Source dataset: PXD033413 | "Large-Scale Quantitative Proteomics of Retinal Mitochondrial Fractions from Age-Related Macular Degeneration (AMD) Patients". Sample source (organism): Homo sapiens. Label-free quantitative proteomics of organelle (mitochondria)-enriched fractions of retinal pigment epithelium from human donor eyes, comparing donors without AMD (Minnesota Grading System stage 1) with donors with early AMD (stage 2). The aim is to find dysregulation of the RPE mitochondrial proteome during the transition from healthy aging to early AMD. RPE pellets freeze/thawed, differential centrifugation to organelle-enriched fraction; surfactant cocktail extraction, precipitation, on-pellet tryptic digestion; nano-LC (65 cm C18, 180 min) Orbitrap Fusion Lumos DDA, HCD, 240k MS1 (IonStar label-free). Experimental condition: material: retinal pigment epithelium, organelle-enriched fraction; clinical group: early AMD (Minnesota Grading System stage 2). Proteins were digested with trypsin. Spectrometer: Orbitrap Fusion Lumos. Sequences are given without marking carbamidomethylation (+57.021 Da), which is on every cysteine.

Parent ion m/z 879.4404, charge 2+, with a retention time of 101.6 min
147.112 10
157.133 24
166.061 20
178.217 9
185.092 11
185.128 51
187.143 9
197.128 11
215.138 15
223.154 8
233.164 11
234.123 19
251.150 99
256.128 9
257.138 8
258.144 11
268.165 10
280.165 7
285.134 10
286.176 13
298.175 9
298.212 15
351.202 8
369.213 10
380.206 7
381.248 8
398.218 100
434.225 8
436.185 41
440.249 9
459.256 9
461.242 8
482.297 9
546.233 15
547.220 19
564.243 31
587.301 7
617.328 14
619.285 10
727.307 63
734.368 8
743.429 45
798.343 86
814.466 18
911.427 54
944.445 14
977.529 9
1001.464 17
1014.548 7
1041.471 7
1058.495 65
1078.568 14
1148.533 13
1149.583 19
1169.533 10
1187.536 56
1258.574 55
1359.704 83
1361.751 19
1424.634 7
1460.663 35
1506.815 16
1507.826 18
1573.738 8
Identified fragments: y1 +K at 147.112 | y3 +CE at 436.185 | y4 +Q at 564.243 | y5 +Y at 727.307 | y6 +A at 798.343 | y7 +L at 911.427 | y8 +F at 1058.495 | y9 +E at 1187.536 | y10 +A at 1258.574 | y12 +TT at 1460.663 | b2 +LA at 185.128 | b3 +L at 298.212 | y2-H2O at 258.144 | y4-H2O at 546.233 | y4-NH3 at 547.220 | y8-NH3 at 1041.471 | y9-H2O at 1169.533 | b4-H2O at 381.248 | b5-H2O at 482.297 | a2 at 157.133 | LT-CO internal at 187.143 | LT-H2O internal at 197.128 | LT internal at 215.138 | ALT-H2O internal at 268.165 | ALT internal at 286.176 | AEFL internal at 461.242
ID: LALTTAEFLAYQCEK
Reliability: high
Modified residues: only the fixed ones; Chemical formula: C79H124N18O25S; Monoisotopic mass: 1756.8706 Da; Mass error: -2.5 ppm; Matched intensity: 50%; Bond coverage: 11 of 14; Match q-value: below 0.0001; Stretches of unproven order: L1-A2, C13-E14